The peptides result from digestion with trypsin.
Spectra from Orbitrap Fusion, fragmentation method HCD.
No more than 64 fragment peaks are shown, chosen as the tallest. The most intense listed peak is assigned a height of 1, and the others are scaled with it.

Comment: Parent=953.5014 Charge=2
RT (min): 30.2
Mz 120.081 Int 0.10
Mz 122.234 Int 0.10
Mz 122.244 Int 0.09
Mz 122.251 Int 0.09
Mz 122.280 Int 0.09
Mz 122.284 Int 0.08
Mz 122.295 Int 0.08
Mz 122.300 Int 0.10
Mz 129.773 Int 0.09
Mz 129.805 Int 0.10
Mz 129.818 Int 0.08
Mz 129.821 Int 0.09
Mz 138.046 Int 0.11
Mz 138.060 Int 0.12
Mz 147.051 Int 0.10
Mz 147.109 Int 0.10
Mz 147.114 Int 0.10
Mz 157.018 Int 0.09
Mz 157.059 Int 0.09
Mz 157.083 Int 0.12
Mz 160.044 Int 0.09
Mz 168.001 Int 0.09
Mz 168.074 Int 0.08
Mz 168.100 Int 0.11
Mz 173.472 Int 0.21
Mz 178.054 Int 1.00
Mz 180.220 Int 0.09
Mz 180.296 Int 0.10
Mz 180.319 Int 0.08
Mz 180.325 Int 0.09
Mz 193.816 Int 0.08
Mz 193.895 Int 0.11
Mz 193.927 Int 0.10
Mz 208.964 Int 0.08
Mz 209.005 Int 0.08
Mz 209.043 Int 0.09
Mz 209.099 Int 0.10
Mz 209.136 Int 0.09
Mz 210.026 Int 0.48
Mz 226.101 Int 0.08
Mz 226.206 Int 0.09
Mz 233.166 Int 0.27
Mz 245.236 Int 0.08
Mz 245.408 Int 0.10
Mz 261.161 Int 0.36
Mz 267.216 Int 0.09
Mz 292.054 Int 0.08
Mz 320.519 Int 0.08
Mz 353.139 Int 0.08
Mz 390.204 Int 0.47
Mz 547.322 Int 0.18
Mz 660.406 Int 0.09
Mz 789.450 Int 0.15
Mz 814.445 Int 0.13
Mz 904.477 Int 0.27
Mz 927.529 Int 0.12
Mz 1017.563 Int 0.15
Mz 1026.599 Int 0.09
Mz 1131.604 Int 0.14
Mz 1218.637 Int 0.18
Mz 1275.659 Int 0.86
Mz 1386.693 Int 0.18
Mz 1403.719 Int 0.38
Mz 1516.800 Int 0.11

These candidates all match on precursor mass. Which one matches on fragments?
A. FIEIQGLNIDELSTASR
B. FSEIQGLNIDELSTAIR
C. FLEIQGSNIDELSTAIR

The answer is FLEIQGSNIDELSTAIR, option C. Matching the b and y ions to the spectrum gives 6 for A, 6 for B and 12 for C.

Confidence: 99%
Fragment matches: 1275.659: y12+ | 390.204: b3+ | 1403.719: y13+ | 261.161: b2+ | 233.166: a2+ | 904.477: y8+ | 1218.637: y11+ | 1386.693: y13-NH3+ | 547.322: y5+ | 789.450: y7+ | 1017.563: y9+ | 1131.604: y10+ | 1516.800: y14+ | 120.081: immonium F | 660.406: y6+